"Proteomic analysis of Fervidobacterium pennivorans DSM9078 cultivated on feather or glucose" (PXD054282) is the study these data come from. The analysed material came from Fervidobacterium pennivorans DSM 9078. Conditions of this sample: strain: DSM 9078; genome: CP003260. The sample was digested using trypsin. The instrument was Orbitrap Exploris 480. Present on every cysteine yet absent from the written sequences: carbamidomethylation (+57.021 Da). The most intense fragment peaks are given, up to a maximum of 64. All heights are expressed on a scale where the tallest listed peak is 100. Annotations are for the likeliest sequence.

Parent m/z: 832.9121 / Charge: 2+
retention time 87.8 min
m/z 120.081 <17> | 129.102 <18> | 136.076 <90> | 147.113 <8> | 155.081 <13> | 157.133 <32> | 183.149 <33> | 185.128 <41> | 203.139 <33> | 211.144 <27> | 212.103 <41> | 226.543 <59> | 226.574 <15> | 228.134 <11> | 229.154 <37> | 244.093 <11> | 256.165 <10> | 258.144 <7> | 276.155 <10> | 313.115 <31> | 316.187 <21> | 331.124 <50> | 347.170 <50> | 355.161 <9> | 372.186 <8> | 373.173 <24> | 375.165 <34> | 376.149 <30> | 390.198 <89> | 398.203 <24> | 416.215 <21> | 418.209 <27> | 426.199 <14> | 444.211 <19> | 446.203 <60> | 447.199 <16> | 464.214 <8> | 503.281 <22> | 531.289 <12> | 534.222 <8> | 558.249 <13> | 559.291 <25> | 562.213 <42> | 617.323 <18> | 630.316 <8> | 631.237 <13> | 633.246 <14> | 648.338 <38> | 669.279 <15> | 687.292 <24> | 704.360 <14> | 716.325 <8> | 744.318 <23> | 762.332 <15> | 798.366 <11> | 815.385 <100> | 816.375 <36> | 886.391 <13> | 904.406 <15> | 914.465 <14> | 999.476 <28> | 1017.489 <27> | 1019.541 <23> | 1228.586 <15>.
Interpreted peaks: [(203.139, "y(2) +IA"), (648.338, "y(7)"), (185.128, "b(2) +AL"), (256.165, "b(3) +A"), (904.406, "b(9)"), (1017.489, "b(10) +I"), (1228.586, "b(13) +PGG"), (886.391, "b(9)-H2O"), (999.476, "b(10)-H2O"), (157.133, "a(2)"), (212.103, "int(PGG)"), (375.165, "int(PGGY)"), (376.149, "int(PYD)"), (446.203, "int(PGGYA)"), (559.291, "int(PGGYAI)"), (562.213, "int(PYDGE)"), (136.076, "Imm-Y")]
Leading candidate: ALAPYDGESIPGGYAIA
Reliability: fairly high, 90%
Molecular formula: C76H113N17O25
Calculated mass: 1663.8094 Da
Precursor error: +0.2 ppm
Cleavages seen: 6 of 16
Measured neutral mass: 1663.810 Da